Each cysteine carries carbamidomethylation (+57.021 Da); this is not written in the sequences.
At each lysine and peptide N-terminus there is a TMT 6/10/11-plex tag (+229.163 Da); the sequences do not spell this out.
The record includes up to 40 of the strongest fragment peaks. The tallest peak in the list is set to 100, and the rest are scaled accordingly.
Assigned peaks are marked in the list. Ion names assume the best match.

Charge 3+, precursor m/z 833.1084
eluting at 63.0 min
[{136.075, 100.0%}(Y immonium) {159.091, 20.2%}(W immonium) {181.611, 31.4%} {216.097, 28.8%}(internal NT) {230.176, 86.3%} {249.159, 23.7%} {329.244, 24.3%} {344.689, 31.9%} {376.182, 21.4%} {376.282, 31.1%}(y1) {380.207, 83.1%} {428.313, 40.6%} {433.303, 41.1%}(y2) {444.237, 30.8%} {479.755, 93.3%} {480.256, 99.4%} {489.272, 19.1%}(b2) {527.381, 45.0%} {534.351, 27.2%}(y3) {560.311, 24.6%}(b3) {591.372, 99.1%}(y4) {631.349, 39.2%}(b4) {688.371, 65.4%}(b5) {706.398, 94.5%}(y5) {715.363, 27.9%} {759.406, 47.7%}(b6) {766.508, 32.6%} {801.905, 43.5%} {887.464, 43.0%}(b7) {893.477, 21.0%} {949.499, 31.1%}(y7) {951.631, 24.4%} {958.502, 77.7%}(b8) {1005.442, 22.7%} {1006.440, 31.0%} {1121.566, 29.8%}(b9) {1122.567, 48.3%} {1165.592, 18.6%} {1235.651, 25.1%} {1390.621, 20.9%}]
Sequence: MQAAGAQAYLVNTGWN[+0.9840]GTGK (0.99)
Modified residues: deamidation on N16; Theoretical neutral mass: 2496.2837 Da; Precursor error: +7.9 ppm; Bond coverage: 14 of 19; Taxon: Escherichia coli; Order not fixed by the main ion series: M1-Q2, L10-T13, G14-W15

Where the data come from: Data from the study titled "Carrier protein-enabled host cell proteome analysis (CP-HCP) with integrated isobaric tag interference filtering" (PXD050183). Taxonomy: Escherichia coli. Experimental condition: strain: DH5-alpha; material: cell lysate digest; medium: LB broth. Cleavage enzyme: trypsin. Instrument and fragmentation method: Orbitrap Fusion, HCD.